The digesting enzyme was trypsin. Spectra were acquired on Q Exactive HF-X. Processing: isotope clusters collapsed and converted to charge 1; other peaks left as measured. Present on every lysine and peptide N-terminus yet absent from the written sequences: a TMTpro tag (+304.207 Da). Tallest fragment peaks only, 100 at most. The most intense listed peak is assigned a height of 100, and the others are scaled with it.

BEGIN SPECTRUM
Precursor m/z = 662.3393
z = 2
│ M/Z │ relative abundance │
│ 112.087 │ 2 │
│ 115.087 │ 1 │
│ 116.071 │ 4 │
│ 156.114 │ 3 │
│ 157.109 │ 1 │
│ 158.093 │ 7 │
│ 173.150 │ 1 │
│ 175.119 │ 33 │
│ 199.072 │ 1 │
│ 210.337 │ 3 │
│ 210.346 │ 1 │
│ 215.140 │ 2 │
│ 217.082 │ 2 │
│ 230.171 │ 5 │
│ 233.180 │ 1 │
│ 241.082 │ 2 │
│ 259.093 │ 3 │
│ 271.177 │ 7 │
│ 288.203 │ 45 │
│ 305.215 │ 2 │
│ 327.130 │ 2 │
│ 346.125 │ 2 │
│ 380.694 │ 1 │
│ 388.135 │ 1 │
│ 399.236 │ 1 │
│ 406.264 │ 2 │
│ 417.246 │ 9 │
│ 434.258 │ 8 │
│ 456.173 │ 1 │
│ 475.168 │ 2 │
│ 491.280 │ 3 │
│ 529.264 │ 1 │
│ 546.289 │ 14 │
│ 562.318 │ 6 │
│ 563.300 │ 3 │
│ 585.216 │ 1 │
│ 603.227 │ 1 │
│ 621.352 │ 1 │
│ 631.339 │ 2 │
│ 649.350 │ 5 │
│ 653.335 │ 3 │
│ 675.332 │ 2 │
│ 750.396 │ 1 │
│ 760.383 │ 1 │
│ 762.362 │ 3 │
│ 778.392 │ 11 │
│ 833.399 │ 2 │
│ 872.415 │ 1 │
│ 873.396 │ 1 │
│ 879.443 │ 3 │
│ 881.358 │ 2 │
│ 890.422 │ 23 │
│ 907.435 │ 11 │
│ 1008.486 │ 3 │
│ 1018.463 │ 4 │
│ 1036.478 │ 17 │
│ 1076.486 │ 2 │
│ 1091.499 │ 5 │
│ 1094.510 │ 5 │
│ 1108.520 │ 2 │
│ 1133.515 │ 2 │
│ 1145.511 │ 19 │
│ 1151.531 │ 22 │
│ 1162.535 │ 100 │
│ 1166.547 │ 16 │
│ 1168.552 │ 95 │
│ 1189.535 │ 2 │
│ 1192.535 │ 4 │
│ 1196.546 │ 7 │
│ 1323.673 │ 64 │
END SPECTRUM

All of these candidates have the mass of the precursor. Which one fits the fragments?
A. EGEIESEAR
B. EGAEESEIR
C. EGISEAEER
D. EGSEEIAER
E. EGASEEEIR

E = EGASEEEIR. The matched b and y ions number 5 for A, 11 for B, 5 for C, 5 for D and 15 for E.

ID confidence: 0.99
Marked peaks: y1 +R = 175.119, y2 +I = 288.203, y3 +E = 417.246, y4 +E = 546.289, y5 +E = 675.332, y6 +S = 762.362, y7 +A = 833.399, y8 +G = 890.422, b1 +E = 434.258, b2 +G = 491.280, b3 +A = 562.318, b4 +S = 649.350, b5 +E = 778.392, b6 +E = 907.435, b7 +E = 1036.478, y1-H2O = 157.109, y1-NH3 = 158.093, y2-NH3 = 271.177, y3-H2O = 399.236, y4-NH3 = 529.264, y8-H2O = 872.415, y8-NH3 = 873.396, b4-H2O = 631.339, b5-H2O = 760.383, b7-H2O = 1018.463, a1 = 406.264, a4 = 621.352, a5 = 750.396, a6 = 879.443, a7 = 1008.486, precursor-H2O²⁺ = 653.335, precursor = 1323.673, internal SEE = 346.125, internal EEE = 388.135, internal SEEE = 475.168, R-NH3 immonium = 112.087, whole tag = 305.215